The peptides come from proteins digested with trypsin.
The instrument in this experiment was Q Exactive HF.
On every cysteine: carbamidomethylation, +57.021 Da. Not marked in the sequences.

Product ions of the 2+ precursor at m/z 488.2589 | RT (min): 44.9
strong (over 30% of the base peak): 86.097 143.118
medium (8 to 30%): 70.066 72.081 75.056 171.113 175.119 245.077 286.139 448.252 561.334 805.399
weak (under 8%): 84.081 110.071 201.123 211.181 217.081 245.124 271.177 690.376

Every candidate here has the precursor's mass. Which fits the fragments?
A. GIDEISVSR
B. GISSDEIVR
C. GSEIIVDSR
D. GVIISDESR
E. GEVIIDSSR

A fits best.

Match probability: 99%
Fragment annotation: 143.12 a2+ | 86.10 immonium L/I | 175.12 y1+ | 448.25 y4+ | 805.40 y7+ | 171.11 b2+ | 561.33 y5+ | 245.08 int. DE | 286.14 b3+ | 72.08 immonium V | 201.12 int. IS | 245.12 y2-NH3+ | 690.38 y6+ | 217.08 int. DE-CO